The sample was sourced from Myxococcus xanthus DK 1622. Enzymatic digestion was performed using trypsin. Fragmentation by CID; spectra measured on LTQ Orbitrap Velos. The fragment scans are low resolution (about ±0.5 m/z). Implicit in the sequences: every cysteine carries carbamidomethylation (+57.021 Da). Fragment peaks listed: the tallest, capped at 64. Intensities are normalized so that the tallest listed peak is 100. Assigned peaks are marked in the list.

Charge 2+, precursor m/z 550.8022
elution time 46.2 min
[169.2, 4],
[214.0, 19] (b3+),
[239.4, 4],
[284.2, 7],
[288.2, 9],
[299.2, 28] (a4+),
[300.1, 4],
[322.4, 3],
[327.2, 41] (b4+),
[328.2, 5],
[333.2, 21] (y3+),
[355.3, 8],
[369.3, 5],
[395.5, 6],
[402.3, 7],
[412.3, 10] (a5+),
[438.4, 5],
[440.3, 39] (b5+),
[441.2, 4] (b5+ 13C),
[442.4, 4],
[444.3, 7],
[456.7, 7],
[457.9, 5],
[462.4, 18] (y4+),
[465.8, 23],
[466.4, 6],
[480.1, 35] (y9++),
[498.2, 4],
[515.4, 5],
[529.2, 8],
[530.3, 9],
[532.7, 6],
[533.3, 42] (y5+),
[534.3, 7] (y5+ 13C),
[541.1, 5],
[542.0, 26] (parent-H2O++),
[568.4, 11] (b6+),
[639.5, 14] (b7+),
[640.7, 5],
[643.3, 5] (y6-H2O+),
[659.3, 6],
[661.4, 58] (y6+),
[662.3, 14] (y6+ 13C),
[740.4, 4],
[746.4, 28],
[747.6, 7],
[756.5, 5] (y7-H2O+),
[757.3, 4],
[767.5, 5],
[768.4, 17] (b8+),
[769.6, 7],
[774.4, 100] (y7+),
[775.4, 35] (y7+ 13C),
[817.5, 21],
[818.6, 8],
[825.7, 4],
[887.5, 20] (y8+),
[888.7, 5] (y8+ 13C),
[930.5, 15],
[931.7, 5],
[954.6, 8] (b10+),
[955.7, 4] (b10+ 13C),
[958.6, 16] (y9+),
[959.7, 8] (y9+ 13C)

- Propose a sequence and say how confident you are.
  AAAILQAEGEK (0.99)

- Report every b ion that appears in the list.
  b3, b4, b5, b6, b7, b8 and b10.

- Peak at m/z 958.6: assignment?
  Assignment for m/z 958.6: y9+, i.e. the last 9 residues (AILQAEGEK), charge 1+.

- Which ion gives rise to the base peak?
  The signal at m/z 774.4 corresponds to y7+, namely the last 7 residues (LQAEGEK), charge 1+.